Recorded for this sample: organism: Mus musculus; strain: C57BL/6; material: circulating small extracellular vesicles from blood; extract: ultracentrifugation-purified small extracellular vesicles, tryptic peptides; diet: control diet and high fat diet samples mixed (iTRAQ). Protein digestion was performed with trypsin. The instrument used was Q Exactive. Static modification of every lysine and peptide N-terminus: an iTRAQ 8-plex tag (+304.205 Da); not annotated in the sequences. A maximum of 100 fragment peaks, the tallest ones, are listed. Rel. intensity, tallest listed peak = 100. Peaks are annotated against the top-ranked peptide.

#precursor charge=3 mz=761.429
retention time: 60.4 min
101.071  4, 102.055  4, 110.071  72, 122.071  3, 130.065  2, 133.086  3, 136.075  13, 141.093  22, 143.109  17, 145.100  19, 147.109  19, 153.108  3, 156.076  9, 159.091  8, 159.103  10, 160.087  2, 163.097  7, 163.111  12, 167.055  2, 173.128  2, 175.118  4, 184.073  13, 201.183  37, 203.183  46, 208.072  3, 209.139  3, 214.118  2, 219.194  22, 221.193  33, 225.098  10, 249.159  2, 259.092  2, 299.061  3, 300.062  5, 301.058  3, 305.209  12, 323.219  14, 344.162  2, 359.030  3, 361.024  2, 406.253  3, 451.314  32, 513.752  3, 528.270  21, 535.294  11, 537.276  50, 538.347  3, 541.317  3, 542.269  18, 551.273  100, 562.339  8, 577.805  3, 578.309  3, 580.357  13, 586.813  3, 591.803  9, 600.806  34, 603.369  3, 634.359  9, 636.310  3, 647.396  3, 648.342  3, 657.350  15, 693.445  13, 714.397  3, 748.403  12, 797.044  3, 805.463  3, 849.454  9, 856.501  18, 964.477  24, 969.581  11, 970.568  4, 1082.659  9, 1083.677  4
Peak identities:
mz,ion
451.314,y(1) +K
580.357,y(2) +E
693.445,y(3) +I
856.501,y(4) +Y
969.581,y(5) +I
1082.659,y(6) +L
406.253,b(1) +T
535.294,b(2) +E
634.359,b(3) +V
748.403,b(4) +N
849.454,b(5) +T
964.477,b(6) +N[Deamidated]
551.273,b(7)++ +H
600.806,b(8)++ +V
657.350,b(9)++ +L
562.339,y(2)-H2O
542.269,b(7)-H2O++
591.803,b(8)-H2O++
648.342,b(9)-H2O++
214.118,int(VN)
102.055,immonium E
110.071,immonium H
136.075,immonium Y
305.209,cleaved tag
Putative peptide: TEVNTN[Deamidated]HVLIYIEK
Posterior probability: 0.99
Modified residues: deamidation on N6
Elemental formula: C89[13C]14H168N24[15N]2O31
Calculated monoisotopic mass: 2281.2779 Da
Matched intensity: 49%
Bond coverage: 13 of 13
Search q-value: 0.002
Neutral mass: 2281.265 Da
Order taken from the database: none